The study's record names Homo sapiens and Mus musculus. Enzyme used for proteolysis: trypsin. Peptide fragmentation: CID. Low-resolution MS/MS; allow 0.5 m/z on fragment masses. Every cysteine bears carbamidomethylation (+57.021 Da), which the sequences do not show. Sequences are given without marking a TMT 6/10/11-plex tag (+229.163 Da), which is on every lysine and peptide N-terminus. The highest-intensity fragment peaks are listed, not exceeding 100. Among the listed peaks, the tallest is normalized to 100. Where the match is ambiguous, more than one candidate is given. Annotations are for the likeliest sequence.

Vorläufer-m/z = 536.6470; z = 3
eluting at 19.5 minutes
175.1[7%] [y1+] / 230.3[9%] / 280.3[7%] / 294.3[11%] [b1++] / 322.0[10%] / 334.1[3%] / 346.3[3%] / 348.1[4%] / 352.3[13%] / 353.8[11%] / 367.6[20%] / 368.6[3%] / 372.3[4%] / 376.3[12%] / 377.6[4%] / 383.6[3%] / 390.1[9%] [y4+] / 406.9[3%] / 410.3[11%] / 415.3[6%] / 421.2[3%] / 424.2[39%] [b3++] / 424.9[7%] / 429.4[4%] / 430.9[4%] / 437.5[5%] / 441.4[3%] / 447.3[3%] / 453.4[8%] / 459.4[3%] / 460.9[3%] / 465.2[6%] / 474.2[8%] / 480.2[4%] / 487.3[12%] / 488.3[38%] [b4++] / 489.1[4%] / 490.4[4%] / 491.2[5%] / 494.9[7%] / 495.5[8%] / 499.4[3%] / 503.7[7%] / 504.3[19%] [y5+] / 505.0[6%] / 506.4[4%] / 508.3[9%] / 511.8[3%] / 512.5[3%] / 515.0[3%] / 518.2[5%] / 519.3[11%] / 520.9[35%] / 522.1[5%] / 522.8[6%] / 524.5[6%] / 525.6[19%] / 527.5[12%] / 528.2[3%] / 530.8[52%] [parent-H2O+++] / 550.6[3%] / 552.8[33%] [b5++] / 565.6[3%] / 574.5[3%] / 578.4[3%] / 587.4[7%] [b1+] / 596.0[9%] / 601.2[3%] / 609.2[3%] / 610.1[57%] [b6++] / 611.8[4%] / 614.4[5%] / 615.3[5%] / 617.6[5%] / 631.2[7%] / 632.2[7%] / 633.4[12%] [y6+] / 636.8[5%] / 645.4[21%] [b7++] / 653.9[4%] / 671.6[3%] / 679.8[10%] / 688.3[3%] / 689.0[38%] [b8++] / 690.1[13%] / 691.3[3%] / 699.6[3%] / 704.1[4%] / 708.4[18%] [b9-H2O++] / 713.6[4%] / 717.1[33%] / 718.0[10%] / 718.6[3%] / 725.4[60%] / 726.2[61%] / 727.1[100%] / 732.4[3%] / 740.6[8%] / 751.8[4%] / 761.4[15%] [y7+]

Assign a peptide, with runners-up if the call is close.
#1 KFLQENASGR [0.99]

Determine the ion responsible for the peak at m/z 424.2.
The ion observed at m/z 424.2 is b3++. It represents the first 3 residues (KFL), charge 2+.

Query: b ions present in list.
b1, b3, b4, b5, b6, b7 and b8.